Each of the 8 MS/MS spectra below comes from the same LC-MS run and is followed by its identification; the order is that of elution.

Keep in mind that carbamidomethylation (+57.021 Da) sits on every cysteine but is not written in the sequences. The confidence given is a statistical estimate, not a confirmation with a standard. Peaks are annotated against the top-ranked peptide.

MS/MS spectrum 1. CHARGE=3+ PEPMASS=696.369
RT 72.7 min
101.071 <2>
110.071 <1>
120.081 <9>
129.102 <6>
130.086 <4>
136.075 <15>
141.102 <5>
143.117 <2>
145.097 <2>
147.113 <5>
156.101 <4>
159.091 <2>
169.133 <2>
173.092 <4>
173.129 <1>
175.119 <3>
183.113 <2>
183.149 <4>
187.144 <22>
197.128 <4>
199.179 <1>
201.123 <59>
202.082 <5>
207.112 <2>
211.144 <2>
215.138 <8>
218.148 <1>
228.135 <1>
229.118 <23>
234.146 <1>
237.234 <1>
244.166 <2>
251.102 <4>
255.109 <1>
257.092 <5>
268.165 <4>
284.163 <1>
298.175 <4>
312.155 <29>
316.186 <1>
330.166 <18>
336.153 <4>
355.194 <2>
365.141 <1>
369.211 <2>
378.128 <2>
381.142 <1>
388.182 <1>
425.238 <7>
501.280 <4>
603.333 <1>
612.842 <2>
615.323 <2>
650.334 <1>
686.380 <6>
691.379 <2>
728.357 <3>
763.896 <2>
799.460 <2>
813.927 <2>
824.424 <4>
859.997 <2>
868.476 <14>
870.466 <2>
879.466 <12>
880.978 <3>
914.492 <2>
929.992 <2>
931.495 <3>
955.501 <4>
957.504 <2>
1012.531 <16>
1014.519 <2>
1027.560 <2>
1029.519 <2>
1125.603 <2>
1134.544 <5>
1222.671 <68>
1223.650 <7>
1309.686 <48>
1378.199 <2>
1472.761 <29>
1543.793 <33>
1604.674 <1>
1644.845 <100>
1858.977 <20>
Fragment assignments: {"1644.845": "y15", "1222.671": "y11", "201.123": "a2", "1309.686": "y12", "1543.793": "y14", "312.155": "b3-H2O", "1472.761": "y13", "229.118": "b2", "187.144": "internal-IT-CO", "1858.977": "y17", "330.166": "b3", "1012.531": "y9", "136.075": "immonium Y", "868.476": "y7", "879.466": "y16 2+", "215.138": "internal-IT", "425.238": "b4-H2O", "129.102": "y1-H2O", "147.113": "y1", "197.128": "internal-IT-H2O", "298.175": "internal-SPL", "183.149": "internal-PL-CO", "268.165": "internal-PLG", "336.153": "internal-TAY", "173.092": "internal-TA", "501.280": "y4", "955.501": "y8", "251.102": "internal-YS", "130.086": "y1-NH3", "1125.603": "y10", "870.466": "y16-H2O 2+", "355.194": "internal-SPLG", "763.896": "y14-NH3 2+", "145.097": "internal-TA-CO", "211.144": "internal-PL", "813.927": "y15-H2O 2+", "929.992": "y17 2+", "159.091": "immonium W", "316.186": "internal-TIT", "218.148": "y2"}
Best hit: DITITAYSPLGSPNRPWAK (0.99)
PTMs: none
Chemical formula: C95H147N25O28
Neutral mass: 2086.085 Da
Stretches of unproven order: D1-I2, P13-R15, P16-W17

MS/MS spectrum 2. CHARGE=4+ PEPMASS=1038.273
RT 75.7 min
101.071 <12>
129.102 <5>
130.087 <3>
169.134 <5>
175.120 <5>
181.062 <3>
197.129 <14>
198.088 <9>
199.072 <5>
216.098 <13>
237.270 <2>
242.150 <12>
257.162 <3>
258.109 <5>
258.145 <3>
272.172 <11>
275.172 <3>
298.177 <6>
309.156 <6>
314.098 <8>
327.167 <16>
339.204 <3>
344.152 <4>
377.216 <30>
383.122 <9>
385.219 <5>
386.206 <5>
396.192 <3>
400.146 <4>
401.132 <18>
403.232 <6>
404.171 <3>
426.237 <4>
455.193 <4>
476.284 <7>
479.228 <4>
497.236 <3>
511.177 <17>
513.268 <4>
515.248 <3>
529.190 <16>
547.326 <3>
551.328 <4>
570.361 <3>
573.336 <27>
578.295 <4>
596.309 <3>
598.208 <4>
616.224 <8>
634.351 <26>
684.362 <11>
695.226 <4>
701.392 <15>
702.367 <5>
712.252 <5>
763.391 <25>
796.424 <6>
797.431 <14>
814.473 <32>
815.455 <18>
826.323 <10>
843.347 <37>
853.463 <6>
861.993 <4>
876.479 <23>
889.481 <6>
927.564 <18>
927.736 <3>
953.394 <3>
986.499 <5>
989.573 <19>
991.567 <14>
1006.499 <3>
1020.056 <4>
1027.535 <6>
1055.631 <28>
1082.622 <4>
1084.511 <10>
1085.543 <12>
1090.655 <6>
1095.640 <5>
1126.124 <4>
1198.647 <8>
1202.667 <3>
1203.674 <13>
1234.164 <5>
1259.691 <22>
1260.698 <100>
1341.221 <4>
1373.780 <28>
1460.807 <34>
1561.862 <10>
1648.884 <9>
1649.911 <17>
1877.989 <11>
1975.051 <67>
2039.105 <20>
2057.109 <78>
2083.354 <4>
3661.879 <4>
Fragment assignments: {"843.347": "b8", "814.473": "y7", "1055.631": "y9", "573.336": "y5", "927.564": "y8", "401.132": "b4", "511.177": "b5-H2O", "529.190": "b5", "701.392": "y6", "101.071": "immonium Q", "684.362": "y6-NH3", "1084.511": "b10", "826.323": "b8-NH3", "383.122": "b4-H2O", "616.224": "b6", "314.098": "b3", "403.232": "y3", "199.072": "b2", "386.206": "y3-NH3", "712.252": "b7-H2O", "385.219": "y3-H2O", "129.102": "y1-H2O", "1126.124": "y20 2+", "1341.221": "y24 2+", "598.208": "b6-H2O", "1082.622": "y19 2+", "130.087": "y1-NH3", "275.172": "y2", "257.162": "y2-H2O", "181.062": "b2-H2O", "258.145": "y2-NH3", "953.394": "b9-H2O", "339.204": "internal-PIQ"}
Best hit: [Gln->pyro-Glu]-QSDSQSNLQLQEQSQSQSEQGKPIQSQIQILQGLQQK (0.90)
PTMs: cyclisation to pyroglutamate on the N-terminus
Chemical formula: C172H285N53O66
Neutral mass: 4149.063 Da
Stretches of unproven order: Q1-S2, N7-L8, Q9-L10, Q11-Q13, S14-Q17, E19-I28, G33-L34, Q36-K37
Looks chimeric with: VPTQSTSIGNVILESAVTTR, 2+, precursor 1037.06. Ions: y1 175.120, b2 197.129, b3 298.177, y3 377.216, b4 426.237, y4 476.284, b5 513.268, y6 634.351, y7 763.391, y8 876.479, y12 1259.691

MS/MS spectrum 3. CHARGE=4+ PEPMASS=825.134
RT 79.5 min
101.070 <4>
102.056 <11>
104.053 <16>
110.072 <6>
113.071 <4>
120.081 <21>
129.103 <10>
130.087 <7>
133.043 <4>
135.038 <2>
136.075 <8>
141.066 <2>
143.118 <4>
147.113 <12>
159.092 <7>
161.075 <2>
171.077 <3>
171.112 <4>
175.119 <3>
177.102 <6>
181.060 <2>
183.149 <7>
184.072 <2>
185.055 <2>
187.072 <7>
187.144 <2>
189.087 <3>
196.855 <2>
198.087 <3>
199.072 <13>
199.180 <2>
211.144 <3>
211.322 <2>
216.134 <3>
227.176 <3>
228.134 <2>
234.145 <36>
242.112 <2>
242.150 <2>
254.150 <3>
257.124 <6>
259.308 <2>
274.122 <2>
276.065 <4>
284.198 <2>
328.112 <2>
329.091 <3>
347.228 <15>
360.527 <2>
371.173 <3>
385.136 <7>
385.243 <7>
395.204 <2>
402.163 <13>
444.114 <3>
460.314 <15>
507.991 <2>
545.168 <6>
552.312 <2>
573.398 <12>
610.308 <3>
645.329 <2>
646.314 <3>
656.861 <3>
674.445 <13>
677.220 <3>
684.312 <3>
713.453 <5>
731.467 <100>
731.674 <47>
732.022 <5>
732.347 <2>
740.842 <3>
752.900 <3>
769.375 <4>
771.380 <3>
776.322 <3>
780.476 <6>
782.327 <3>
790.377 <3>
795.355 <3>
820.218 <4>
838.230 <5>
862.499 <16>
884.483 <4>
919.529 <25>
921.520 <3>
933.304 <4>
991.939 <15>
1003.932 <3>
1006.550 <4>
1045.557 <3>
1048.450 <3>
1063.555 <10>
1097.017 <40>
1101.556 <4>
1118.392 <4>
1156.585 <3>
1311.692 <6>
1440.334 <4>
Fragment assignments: {"731.467": "y7", "234.145": "y2", "919.529": "y9", "120.081": "immonium F", "862.499": "y8", "104.053": "immonium M", "347.228": "y3", "460.314": "y4", "674.445": "y6", "199.072": "b2-H2O", "147.113": "y1", "573.398": "y5", "102.056": "a1", "129.103": "y1-H2O", "187.072": "internal-EG", "130.087": "y1-NH3", "385.136": "b4-H2O", "385.243": "internal-GTLL", "110.072": "immonium H", "545.168": "b5-H2O", "838.230": "b7", "713.453": "y7-H2O", "276.065": "internal-CD", "101.070": "immonium Q", "933.304": "b8-H2O", "133.043": "immonium C(cam)", "171.112": "internal-LG", "143.118": "internal-LG-CO", "1118.392": "b10-H2O", "1101.556": "y23-NH3 2+", "820.218": "b7-H2O", "216.134": "y2-H2O", "227.176": "internal-LL", "189.087": "a2", "328.112": "b3-H2O", "242.150": "internal-LQ", "274.122": "internal-CL", "199.180": "internal-LL-CO", "395.204": "internal-HSLG", "228.134": "internal-LGG"}
Best hit: ESEGCDCLQGFQLTHSLGGGTGSGMGTLLISK (0.90)
PTMs: only the fixed ones
Chemical formula: C136H221N39O50S3
Neutral mass: 3296.507 Da
Stretches of unproven order: E1-C7, L8-S23

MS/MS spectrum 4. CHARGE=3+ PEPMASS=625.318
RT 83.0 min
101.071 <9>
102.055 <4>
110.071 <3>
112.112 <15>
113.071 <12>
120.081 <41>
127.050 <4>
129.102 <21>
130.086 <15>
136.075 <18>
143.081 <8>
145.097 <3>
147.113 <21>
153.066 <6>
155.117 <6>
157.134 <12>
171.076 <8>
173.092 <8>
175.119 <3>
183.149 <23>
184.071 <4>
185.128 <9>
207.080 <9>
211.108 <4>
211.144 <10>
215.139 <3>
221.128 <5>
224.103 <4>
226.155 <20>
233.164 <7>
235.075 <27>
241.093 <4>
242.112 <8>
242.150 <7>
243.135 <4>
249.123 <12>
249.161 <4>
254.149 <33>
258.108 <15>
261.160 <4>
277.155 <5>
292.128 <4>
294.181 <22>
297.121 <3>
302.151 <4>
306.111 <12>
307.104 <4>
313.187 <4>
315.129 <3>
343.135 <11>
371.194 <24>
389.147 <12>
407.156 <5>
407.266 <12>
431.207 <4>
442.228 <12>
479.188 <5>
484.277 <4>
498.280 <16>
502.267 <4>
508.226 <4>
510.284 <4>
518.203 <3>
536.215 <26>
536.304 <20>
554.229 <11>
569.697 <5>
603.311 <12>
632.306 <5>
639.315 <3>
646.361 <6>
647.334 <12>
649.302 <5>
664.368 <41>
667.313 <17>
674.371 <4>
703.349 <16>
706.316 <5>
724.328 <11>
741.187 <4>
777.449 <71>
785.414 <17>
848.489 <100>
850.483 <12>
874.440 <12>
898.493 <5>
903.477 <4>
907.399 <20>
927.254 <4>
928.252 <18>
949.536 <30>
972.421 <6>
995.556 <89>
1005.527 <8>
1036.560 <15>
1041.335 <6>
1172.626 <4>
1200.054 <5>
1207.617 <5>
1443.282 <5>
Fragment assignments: {"848.489": "y7", "777.449": "y6", "120.081": "immonium F", "664.368": "y5", "949.536": "y8", "235.075": "b2", "536.215": "b5-H2O", "371.194": "internal-IQE", "294.181": "y2", "147.113": "y1", "129.102": "y1-H2O", "536.304": "y4", "907.399": "b9-H2O", "667.313": "b6", "1036.560": "y9", "130.086": "y1-NH3", "258.108": "internal-QE", "389.147": "b4-H2O", "306.111": "b3", "407.266": "y3", "442.228": "internal-AIQE", "647.334": "y5-NH3", "157.134": "internal-AI-CO", "249.123": "internal-TF", "603.311": "b6-CH4SO", "724.328": "b7", "554.229": "b5", "185.128": "internal-AI", "207.080": "a2", "101.071": "immonium Q", "171.076": "b2-CH4SO", "173.092": "internal-AT", "242.112": "b3-CH4SO", "233.164": "internal-FI-CO", "242.150": "internal-IQ", "646.361": "y5-H2O", "649.302": "b6-H2O", "1207.617": "y11", "407.156": "b4", "277.155": "y2-NH3", "706.316": "b7-H2O", "221.128": "internal-TF-CO", "243.135": "internal-EL", "102.055": "immonium E", "313.187": "internal-AIQ", "261.160": "internal-FI", "484.277": "internal-IQEL", "215.139": "internal-EL-CO", "639.315": "a6", "145.097": "internal-AT-CO"}
Best hit: M[Oxidation]SATFIGNSTAIQELFK (0.85); M[Oxidation]SATFIGNSTAIQEIFK (0.10)
PTMs: oxidation on M1
Chemical formula: C83H132N20O27S
Neutral mass: 1872.932 Da
Stretches of unproven order: M1-S2

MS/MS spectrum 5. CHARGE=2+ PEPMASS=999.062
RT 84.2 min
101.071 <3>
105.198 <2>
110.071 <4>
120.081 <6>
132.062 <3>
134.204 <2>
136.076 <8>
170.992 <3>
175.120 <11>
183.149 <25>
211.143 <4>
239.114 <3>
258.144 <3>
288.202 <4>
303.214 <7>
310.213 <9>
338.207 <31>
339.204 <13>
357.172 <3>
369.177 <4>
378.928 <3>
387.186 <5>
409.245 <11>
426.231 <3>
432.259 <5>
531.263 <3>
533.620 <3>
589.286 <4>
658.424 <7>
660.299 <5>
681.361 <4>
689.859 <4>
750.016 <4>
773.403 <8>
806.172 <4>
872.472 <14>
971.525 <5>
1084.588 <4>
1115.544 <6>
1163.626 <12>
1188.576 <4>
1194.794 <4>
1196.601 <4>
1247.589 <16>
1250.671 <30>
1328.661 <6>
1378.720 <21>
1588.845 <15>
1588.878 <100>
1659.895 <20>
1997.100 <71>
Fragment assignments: {"1588.878": "y13", "1997.100": "parent", "338.207": "b3", "1250.671": "y10", "183.149": "internal-PI-CO", "1378.720": "y11", "1659.895": "y14", "339.204": "internal-PIQ", "1163.626": "y9", "175.120": "y1", "409.245": "b4", "310.213": "a3", "136.076": "immonium Y", "303.214": "y2", "658.424": "y5", "432.259": "y3", "211.143": "internal-PI", "681.361": "y11-NH3 2+", "689.859": "y11 2+", "101.071": "immonium Q", "258.144": "internal-EK", "426.231": "internal-PIQS"}
Best hit: [Gln->pyro-Glu]-QLIAPIQSYQVDLIEKR (0.90)
PTMs: cyclisation to pyroglutamate on the N-terminus
Chemical formula: C91H149N23O27
Neutral mass: 1996.109 Da
Stretches of unproven order: Q1-I3, P5-I6, Y9-D12

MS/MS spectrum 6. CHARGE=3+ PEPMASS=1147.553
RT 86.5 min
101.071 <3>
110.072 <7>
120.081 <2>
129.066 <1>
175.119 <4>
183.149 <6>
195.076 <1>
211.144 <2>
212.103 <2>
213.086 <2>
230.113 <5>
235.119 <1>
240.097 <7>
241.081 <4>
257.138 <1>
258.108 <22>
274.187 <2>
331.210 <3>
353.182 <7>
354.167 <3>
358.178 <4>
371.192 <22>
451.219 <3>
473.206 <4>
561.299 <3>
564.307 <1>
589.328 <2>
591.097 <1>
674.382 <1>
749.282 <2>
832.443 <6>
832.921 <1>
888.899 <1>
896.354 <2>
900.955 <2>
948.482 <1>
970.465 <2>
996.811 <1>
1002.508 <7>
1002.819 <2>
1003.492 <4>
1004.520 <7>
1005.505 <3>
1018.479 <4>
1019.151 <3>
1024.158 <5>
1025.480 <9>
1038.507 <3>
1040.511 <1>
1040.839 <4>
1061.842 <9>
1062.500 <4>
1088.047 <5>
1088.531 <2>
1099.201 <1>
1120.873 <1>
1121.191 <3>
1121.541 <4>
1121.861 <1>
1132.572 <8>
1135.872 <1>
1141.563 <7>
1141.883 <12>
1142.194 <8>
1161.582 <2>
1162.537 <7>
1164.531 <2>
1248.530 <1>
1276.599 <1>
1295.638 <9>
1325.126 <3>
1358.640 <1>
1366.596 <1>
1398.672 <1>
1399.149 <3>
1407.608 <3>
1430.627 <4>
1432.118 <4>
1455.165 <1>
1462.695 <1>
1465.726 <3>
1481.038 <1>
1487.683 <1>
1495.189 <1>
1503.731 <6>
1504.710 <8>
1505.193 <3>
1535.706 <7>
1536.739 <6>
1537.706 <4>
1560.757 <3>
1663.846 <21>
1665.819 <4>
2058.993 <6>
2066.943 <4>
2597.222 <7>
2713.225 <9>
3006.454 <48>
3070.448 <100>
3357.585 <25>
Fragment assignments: {"3070.448": "y27", "3006.454": "y27-CH4SO", "371.192": "b3", "258.108": "b2", "1663.846": "y16", "1141.883": "parent-NH3 3+", "1061.842": "y28 3+", "1295.638": "y12", "1132.572": "y11", "240.097": "b2-H2O", "1535.706": "y27 2+", "1004.520": "y9", "110.072": "immonium H", "353.182": "b3-H2O", "183.149": "internal-LP-CO", "1503.731": "y27-CH4SO 2+", "2058.993": "y19-NH3", "1024.158": "y27 3+", "1088.047": "y20 2+", "230.113": "a2", "241.081": "b2-NH3", "473.206": "internal-PLM[Oxidation]D", "175.119": "y1", "358.178": "internal-PLM[Oxidation]", "331.210": "y3", "1038.507": "y19 2+", "561.299": "y5", "451.219": "b4-NH3", "101.071": "a1", "1465.726": "y14", "354.167": "b3-NH3", "274.187": "y2", "120.081": "immonium F", "211.144": "internal-LP", "900.955": "y17 2+", "1161.582": "y21 2+", "749.282": "internal-PLM[Oxidation]DM[Oxidation]E", "129.066": "internal-GA", "1248.530": "b10-H2O", "564.307": "b5-NH3", "674.382": "y6", "235.119": "internal-HP"}
Best hit: QELPLM[Oxidation]DM[Oxidation]EFVQFHPTGIYGAGCLITEGVR (0.99)
PTMs: oxidation on M6 and oxidation on M8
Chemical formula: C152H234N38O47S3
Neutral mass: 3439.637 Da
Stretches of unproven order: Q1-E2, P4-E9, Q12-F13, P15-T16, G17-I18, G20-A21, G22-L24, T26-E27

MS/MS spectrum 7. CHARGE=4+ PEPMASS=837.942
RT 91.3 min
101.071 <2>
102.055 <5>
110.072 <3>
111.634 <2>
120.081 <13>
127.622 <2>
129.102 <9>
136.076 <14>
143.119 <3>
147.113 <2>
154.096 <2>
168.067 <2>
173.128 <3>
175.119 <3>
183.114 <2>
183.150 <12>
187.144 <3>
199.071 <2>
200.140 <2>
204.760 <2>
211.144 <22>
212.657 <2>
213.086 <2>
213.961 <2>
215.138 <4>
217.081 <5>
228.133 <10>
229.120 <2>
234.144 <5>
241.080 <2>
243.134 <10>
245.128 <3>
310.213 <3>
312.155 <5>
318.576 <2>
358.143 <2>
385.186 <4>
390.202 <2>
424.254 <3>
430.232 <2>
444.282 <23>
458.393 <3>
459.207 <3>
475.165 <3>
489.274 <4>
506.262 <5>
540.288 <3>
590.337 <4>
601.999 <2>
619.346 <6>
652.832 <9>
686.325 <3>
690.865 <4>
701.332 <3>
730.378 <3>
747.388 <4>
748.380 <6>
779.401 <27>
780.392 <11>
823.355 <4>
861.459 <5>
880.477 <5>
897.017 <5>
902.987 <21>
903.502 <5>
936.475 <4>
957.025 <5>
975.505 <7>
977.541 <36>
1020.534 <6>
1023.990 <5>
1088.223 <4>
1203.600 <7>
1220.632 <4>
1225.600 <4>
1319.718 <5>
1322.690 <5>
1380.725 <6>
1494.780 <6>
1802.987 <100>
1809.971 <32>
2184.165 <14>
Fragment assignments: {"1802.987": "y17", "977.541": "y9", "444.282": "y4", "211.144": "internal-PL", "136.076": "immonium Y", "120.081": "immonium F", "183.150": "internal-PL-CO", "243.134": "internal-IE", "228.133": "internal-IN", "652.832": "b11 2+", "129.102": "y1-H2O", "975.505": "b8", "748.380": "b6", "619.346": "b5", "506.262": "b4", "234.144": "y2", "880.477": "y8", "1322.690": "y12", "861.459": "b7", "102.055": "immonium E", "217.081": "internal-DT", "747.388": "y14 2+", "489.274": "y9 2+", "215.138": "internal-TL", "310.213": "internal-PLV", "110.072": "immonium H", "730.378": "b6-H2O", "245.128": "internal-PF", "424.254": "internal-PLVN", "459.207": "internal-DTLE", "187.144": "internal-TL-CO", "199.071": "internal-DT-H2O", "200.140": "internal-IN-CO", "213.086": "internal-PD", "147.113": "y1", "229.120": "internal-LD"}
Best hit: YDKVIEINLDTLEPLVNGPFTPDLAHPISK (0.90)
PTMs: none
Chemical formula: C154H242N36O47
Neutral mass: 3347.739 Da
Stretches of unproven order: Y1-V4, L9-T11, L12-E13, P14-V16, N17-G18, P19-T21, D23-H26, P27-I28

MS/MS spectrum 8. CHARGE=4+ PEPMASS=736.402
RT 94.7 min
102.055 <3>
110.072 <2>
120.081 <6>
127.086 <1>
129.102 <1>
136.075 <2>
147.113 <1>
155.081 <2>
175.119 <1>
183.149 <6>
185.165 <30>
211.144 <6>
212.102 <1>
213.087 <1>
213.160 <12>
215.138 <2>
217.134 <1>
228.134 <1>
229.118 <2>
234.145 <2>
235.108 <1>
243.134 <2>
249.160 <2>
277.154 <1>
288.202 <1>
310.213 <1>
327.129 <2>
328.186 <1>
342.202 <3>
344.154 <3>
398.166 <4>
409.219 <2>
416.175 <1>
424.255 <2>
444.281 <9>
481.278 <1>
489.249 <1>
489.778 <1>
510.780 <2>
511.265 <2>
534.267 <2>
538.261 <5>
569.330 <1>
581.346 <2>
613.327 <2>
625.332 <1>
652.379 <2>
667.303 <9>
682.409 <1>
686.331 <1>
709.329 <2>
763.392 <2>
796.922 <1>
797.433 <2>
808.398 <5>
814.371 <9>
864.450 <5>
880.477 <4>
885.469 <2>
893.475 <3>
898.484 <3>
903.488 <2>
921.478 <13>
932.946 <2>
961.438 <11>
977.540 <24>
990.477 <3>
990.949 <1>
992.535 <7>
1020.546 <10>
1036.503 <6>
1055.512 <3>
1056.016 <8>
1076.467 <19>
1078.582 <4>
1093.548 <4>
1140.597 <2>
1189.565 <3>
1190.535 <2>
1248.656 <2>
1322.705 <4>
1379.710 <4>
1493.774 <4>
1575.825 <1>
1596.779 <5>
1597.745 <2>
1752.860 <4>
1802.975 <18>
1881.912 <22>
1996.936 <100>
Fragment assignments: {"185.165": "a2", "977.540": "y9", "1802.975": "y17", "213.160": "b2", "444.281": "y4", "120.081": "immonium F", "1078.582": "y10", "880.477": "y8", "1379.710": "y13", "1493.774": "y14", "1322.705": "y12", "898.484": "b8", "102.055": "immonium E", "342.202": "b3", "893.475": "y17-NH3 2+", "652.379": "y6", "409.219": "y11 3+", "234.145": "y2", "581.346": "y5", "534.267": "internal-PDLAH", "797.433": "b7", "424.255": "internal-PLVN", "613.327": "y11 2+", "1140.597": "b10", "110.072": "immonium H", "129.102": "y1-H2O", "310.213": "internal-PLV", "147.113": "y1", "682.409": "b6", "1575.825": "y15-NH3", "569.330": "b5", "796.922": "y15 2+", "481.278": "internal-PLVNG"}
Best hit: VIEINLDTLEPLVNGPFTPDLAHPISK (0.99)
PTMs: none
Chemical formula: C135H216N32O41
Neutral mass: 2941.579 Da
Stretches of unproven order: V1-I2, I4-N5, L9-E10, P11-L12, D20-L21, P24-I25
Looks chimeric with: VIDERPPNVIDFFEEFSR, 3+, precursor 737.03. Ions: y1 175.119, b3 328.186, y4 538.261, y5 667.303, y6 814.371, b8 921.478, y7 961.438, b9 1020.546, y8 1076.467, b11 1248.656, y14 1752.860, y15 1881.912, y16 1996.936

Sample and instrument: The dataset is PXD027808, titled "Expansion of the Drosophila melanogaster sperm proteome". Sample source (organism): Drosophila melanogaster. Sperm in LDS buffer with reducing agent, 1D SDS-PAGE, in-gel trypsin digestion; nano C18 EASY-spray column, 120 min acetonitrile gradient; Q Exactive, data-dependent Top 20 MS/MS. Sample conditions: strain: w1118; material: sperm from seminal vesicles; time: 7 days old; medium: cornmeal medium. The peptides result from digestion with trypsin. Acquisition instrument: Q Exactive.